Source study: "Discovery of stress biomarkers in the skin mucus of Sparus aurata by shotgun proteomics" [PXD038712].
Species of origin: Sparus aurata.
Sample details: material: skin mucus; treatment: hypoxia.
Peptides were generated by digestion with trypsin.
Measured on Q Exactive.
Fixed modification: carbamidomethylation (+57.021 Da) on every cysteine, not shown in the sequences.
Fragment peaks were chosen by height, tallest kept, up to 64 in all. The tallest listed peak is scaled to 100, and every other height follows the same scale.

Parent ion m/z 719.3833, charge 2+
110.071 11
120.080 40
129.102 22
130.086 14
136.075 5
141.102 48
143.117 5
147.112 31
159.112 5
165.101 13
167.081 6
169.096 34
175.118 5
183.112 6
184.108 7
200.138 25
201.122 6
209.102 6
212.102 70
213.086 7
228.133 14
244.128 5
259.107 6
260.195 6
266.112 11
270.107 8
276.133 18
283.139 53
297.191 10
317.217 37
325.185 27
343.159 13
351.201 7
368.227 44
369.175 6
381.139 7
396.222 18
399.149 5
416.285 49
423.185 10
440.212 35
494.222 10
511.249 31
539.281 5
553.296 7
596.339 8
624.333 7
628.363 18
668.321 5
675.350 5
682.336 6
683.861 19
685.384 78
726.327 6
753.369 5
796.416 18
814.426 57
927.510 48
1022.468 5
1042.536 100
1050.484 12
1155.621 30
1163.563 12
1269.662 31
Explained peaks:
147.112 y1
260.195 y2
317.217 y3
416.285 y4
628.363 y6
685.384 y7
814.426 y8
927.510 y9
1042.536 y10
1155.621 y11
1269.662 y12
683.861 y13++
169.096 b2
283.139 b3
396.222 b4
511.249 b5
624.333 b6
753.369 b7
1022.468 b10
129.102 y1-H2O
130.086 y1-NH3
796.416 y8-H2O
675.350 y13-NH3++
266.112 b3-NH3
494.222 b5-NH3
141.102 a2
368.227 a4
596.339 a6
184.108 int. PN-CO
200.138 int. NI-CO
212.102 int. PN
213.086 int. PD
228.133 int. NI
270.107 int. GPD
325.185 int. PNI
343.159 int. NID
369.175 int. GPDV
399.149 int. EGPD
440.212 int. PNID
553.296 int. PNIDI
682.336 int. PNIDIE
Candidates, best first:
1. APNIDIEGPDVGIK	almost certain, 99%
Error: +0.7 ppm; Share of listed intensity explained: 84%; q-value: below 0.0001; Species: Sparus aurata